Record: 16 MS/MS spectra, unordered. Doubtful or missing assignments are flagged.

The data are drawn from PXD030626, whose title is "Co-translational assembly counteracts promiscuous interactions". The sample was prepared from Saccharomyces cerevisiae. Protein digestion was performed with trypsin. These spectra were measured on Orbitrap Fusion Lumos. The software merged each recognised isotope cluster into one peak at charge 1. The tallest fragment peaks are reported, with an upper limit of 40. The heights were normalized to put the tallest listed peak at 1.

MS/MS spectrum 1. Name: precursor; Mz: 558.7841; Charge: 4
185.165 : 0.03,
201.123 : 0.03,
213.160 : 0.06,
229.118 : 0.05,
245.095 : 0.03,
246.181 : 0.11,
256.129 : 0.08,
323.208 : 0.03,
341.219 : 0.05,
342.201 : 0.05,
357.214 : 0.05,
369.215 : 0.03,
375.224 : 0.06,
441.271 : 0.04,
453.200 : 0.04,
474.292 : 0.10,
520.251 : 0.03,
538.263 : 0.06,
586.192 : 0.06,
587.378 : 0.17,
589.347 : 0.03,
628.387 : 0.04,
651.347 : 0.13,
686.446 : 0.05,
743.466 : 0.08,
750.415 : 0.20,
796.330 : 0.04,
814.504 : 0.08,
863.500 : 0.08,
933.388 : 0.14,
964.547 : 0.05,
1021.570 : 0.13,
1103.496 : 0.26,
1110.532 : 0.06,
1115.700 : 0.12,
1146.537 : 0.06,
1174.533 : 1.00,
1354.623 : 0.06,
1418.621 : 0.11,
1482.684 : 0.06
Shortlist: {"ADM(+15.99)HDPLHIGAPM(+15.99)AGVIVEVK": "very high"}
Peak identities: 185.17 (int. VI-CO); 201.12 (int. VE-CO); 213.16 (int. VI); 229.12 (int. VE); 245.10 (int. PM(+15.99)); 246.18 (y2); 341.22 (int. AGVI); 342.20 (int. IVE); 357.21 (y3-H2O); 375.22 (y3); 441.27 (int. VIVE); 474.29 (y4); 586.19 (b5); 587.38 (y5); 589.35 (int. PLHIGA); 686.45 (y6); 743.47 (y7); 796.33 (b7); 814.50 (y8); 933.39 (b8); 1103.50 (b10); 1110.53 (b11-CH4SO); 1146.54 (a11); 1174.53 (b11); 1354.62 (b13-CH4SO); 1418.62 (b13); 1482.68 (b15-CH4SO)

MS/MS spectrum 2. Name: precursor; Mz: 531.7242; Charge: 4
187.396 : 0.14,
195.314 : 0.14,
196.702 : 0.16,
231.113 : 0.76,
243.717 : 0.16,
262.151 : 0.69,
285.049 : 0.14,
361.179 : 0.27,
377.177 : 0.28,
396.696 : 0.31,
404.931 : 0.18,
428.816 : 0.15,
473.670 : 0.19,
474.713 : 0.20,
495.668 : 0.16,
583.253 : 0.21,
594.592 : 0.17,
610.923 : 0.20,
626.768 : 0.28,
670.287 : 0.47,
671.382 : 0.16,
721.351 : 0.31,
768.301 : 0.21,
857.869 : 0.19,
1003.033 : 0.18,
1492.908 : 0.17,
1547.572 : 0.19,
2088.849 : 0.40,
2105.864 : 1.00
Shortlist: {"QFEDHQSSEEDASEKDSR": "high"}
Peak identities: 262.15 (y2); 361.18 (y6++); 377.18 (y3); 396.70 (y7++); 583.25 (y10++); 626.77 (y11++); 670.29 (y12++); 721.35 (y6); 768.30 (b6-NH3)

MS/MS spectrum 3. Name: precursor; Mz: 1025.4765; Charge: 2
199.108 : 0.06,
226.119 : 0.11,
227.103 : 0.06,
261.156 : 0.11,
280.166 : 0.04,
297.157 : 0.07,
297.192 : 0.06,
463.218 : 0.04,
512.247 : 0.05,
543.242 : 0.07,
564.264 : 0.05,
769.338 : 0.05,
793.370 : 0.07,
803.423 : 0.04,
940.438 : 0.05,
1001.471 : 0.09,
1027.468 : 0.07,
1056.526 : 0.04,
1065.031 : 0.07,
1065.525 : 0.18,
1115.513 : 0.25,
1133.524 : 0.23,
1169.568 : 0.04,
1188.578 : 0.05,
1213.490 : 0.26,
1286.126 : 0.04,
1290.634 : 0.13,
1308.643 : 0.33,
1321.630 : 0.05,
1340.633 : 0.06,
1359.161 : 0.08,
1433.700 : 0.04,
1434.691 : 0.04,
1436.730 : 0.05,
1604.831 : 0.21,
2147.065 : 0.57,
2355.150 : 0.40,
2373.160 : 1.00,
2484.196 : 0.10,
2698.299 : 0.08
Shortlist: no reliable match

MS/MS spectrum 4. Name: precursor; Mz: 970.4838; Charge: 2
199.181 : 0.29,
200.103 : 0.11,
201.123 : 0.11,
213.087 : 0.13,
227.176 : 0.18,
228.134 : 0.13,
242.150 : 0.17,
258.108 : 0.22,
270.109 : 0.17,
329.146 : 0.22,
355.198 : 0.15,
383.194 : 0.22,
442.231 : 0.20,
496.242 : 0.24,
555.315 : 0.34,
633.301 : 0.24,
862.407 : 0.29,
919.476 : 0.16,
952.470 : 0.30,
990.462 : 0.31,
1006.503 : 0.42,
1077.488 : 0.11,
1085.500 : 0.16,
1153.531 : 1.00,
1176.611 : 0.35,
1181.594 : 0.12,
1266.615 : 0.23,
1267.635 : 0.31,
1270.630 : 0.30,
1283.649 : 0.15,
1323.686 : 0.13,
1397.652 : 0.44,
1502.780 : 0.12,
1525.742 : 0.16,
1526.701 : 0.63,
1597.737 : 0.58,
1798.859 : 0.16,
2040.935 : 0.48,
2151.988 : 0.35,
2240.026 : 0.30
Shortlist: no reliable match

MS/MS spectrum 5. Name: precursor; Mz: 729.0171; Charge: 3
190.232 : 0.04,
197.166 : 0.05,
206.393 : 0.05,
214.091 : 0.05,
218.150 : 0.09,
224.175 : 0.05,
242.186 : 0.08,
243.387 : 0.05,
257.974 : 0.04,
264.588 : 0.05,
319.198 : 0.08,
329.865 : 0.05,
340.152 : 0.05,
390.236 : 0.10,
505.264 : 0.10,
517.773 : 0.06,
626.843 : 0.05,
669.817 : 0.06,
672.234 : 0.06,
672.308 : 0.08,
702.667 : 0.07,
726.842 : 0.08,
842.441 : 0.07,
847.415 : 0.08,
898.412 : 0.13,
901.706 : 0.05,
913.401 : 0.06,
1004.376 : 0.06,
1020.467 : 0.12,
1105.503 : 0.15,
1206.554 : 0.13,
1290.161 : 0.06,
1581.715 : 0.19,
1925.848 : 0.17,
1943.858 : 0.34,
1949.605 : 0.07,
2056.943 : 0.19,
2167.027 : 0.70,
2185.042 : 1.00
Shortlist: {"KLTQNQEHTEENEVDATAK": "high"}
Peak identities: 218.15 (y2); 224.18 (b2-H2O); 242.19 (b2); 319.20 (y3); 390.24 (y4); 505.26 (y5); 669.82 (b11++); 672.31 (y12++); 726.84 (b12++); 842.44 (b7); 847.42 (y8); 898.41 (b15++); 913.40 (y16-NH3++); 1020.47 (y18-NH3++); 1105.50 (y10); 1206.55 (y11); 1581.72 (b13); 1925.85 (y17-H2O); 1943.86 (y17); 2056.94 (y18); 2185.04 (precursor)

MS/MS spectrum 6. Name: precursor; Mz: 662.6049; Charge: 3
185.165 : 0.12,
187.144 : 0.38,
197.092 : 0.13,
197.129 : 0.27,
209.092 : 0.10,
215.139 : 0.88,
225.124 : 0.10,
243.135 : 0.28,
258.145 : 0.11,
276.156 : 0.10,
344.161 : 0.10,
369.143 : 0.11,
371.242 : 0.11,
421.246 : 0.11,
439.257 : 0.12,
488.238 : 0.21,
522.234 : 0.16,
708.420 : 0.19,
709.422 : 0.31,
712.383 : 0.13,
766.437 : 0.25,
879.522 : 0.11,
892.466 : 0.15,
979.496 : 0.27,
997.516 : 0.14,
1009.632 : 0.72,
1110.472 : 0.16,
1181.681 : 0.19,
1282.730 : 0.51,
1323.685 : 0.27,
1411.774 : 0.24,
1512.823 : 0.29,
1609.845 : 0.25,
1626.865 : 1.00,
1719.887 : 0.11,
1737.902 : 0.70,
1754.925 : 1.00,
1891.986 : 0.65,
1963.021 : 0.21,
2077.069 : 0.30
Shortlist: unassigned

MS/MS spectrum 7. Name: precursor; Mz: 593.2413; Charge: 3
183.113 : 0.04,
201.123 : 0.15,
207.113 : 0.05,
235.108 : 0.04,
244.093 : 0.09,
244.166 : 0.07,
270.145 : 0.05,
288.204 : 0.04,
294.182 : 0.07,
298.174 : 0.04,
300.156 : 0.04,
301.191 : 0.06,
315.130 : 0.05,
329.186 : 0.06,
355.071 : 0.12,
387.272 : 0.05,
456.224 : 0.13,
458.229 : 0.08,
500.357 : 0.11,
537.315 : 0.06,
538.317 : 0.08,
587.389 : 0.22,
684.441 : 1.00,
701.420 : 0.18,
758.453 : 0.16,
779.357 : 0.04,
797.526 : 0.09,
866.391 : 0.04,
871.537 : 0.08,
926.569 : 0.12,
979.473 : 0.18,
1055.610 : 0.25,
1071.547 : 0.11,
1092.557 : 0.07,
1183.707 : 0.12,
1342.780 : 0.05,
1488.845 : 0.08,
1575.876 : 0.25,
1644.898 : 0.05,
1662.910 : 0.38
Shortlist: no confident match

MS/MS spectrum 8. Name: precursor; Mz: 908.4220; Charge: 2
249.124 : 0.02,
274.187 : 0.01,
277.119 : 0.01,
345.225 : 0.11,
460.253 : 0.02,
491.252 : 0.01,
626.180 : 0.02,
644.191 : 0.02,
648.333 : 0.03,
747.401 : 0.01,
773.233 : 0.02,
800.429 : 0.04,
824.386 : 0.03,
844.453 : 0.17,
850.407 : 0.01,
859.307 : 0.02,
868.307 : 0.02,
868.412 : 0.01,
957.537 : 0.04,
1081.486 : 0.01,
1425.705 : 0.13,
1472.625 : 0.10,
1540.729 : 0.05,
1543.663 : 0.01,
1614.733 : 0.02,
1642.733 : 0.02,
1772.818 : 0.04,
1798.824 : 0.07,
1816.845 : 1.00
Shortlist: unassigned

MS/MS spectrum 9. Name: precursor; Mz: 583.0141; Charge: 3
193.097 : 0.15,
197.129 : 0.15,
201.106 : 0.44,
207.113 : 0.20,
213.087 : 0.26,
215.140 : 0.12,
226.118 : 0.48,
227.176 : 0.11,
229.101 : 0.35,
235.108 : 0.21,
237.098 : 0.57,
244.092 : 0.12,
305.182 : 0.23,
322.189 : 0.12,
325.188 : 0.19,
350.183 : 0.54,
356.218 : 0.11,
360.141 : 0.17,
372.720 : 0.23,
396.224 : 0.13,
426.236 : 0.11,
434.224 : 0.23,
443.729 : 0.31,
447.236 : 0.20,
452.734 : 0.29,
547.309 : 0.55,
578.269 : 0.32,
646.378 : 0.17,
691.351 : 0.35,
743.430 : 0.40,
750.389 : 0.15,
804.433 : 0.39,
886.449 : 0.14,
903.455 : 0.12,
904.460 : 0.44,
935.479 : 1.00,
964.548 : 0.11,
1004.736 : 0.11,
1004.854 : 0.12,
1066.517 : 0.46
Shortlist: unidentified

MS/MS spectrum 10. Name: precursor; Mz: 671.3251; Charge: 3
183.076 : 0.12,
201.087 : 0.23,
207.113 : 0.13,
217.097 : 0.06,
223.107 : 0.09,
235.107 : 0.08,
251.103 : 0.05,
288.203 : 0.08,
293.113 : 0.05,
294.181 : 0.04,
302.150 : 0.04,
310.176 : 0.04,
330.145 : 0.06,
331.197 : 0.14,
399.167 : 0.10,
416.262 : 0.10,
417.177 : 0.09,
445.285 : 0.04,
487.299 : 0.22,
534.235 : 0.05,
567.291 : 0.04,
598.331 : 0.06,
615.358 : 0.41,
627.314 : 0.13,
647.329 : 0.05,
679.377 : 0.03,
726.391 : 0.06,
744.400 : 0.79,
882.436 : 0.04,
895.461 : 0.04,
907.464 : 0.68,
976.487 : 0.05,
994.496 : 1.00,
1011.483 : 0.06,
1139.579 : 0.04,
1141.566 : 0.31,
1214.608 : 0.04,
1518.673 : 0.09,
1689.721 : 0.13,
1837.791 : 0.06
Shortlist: none found

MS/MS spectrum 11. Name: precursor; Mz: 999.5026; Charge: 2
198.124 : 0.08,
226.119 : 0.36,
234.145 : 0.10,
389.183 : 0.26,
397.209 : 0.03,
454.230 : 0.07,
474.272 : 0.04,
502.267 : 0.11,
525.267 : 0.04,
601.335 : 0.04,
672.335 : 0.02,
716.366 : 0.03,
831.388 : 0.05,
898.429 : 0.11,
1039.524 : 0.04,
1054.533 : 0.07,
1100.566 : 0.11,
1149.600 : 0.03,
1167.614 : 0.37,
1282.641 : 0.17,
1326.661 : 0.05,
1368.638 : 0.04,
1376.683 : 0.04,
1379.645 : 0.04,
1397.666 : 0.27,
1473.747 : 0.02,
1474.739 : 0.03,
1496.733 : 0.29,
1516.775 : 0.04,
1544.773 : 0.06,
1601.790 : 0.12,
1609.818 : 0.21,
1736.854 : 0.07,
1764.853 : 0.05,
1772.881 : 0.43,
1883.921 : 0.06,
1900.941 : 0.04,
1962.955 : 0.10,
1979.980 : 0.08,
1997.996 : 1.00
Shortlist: unassigned

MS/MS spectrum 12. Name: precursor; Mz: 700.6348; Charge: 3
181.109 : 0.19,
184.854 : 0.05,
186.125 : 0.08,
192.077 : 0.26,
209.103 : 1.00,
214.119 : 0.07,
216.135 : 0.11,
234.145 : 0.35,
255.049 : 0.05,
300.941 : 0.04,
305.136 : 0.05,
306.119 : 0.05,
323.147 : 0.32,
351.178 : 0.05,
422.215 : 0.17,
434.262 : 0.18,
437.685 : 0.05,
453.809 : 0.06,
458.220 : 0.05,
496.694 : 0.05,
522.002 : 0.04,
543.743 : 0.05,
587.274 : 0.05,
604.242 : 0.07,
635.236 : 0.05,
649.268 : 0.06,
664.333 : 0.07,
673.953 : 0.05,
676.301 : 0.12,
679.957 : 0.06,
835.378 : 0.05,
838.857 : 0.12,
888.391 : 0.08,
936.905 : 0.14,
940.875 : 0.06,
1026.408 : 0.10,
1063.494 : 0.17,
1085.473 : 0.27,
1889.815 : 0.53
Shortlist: {"NDVKDKEFSDDLDDDDSK": "low"}
Peak identities: 216.14 (y2-H2O); 234.15 (y2); 1063.49 (b9)

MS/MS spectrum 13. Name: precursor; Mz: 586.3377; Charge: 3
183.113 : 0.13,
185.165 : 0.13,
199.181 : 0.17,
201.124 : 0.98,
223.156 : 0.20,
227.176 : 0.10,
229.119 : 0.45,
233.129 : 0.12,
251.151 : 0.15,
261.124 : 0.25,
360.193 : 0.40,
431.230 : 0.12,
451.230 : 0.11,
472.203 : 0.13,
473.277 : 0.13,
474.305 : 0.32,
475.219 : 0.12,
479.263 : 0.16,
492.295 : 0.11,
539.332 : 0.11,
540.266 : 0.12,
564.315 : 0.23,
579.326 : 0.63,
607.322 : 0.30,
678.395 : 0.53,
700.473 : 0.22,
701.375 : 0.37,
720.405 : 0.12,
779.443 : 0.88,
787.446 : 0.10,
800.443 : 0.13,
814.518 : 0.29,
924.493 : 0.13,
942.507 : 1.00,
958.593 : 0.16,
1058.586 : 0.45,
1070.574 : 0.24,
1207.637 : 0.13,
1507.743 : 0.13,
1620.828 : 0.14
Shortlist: none found

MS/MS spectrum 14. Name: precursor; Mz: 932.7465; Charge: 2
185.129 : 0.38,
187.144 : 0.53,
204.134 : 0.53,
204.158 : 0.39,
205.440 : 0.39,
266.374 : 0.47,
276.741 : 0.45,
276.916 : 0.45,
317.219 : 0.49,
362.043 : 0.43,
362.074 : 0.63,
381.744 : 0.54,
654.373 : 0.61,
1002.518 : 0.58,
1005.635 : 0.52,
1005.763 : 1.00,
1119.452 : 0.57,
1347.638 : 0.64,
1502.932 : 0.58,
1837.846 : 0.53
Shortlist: no reliable match

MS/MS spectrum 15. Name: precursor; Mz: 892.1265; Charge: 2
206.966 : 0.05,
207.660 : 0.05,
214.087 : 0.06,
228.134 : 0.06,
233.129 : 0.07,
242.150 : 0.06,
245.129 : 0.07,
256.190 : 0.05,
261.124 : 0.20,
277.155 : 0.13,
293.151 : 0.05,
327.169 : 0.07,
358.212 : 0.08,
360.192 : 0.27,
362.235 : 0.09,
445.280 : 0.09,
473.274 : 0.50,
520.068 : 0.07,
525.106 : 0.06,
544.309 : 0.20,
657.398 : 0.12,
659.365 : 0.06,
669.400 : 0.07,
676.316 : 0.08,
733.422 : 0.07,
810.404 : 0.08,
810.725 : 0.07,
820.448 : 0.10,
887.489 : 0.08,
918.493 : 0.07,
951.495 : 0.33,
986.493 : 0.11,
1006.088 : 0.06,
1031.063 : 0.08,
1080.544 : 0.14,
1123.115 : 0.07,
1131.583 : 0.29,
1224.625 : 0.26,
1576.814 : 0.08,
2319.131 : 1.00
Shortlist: none found

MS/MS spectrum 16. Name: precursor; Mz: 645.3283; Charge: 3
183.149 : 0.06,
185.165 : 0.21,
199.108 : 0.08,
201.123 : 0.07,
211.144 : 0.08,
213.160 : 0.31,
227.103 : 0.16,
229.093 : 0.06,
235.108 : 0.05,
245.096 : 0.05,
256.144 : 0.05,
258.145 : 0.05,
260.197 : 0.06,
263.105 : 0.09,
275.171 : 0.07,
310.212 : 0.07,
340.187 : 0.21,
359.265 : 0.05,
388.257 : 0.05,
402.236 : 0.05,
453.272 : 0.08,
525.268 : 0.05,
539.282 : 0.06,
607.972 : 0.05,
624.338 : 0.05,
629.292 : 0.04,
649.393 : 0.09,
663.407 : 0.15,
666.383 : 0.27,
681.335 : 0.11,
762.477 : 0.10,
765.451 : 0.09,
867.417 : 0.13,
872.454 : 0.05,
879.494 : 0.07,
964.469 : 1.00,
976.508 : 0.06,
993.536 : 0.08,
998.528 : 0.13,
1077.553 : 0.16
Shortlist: no reliable match